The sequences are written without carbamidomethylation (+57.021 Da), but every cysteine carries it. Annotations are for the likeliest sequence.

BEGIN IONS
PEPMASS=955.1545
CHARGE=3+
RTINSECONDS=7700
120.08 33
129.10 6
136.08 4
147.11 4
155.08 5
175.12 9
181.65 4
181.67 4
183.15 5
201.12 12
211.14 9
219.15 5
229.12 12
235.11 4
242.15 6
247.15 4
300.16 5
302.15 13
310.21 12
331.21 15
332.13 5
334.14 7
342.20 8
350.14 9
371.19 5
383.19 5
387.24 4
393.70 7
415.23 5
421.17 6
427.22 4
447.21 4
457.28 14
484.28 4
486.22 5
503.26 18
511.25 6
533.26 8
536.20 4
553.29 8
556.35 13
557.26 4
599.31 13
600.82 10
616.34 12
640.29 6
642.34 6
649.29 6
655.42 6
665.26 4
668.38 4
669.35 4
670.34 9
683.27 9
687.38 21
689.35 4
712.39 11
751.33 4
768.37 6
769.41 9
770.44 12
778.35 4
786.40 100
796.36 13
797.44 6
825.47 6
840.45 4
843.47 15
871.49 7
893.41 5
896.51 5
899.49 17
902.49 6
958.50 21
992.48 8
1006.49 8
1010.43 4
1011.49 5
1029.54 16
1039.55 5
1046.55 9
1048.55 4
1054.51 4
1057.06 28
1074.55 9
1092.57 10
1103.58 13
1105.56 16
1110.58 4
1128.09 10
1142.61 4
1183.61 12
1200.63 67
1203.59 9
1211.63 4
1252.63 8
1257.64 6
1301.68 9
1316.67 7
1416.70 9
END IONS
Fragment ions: imm F 120.08, y1+ 175.12, a2+ 201.12, b2+ 229.12, internal-IAG 242.15, internal-GEI 300.16, y3+ 331.21, internal-FAD 334.14, b3+ 342.20, internal-IAGE 371.19, y5+ 503.26, b6+ 599.31, y6+ 616.34, y7+ 687.38, b7+ 712.39, b8+ 825.47, y9+ 843.47, b9+ 896.51, y10+ 958.50, y11+ 1029.54, y12+ 1142.61, y25-H2O++ 1252.63, y13+ 1257.64
Best hit: DLIAGEILATDFEFADLADGVAIGDGVR (confidence 99%)
Modified residues: none
Chemical formula: C127H199N31O44
Matched intensity: 27%
Backbone bonds with an ion: 16 of 27
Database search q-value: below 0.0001
Source protein: Isoleucine--tRNA ligase (ileS, P9WFV3)
Location: 1008-1035
Order taken from the database: D1-L2, A4-E6, T10-A15, G20-V21, G24-D25, G26-V27

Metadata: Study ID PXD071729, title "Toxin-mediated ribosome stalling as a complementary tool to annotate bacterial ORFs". This one is from Mycobacterium tuberculosis H37Rv. Proteins were digested with trypsin. Analysis was carried out on Orbitrap Eclipse.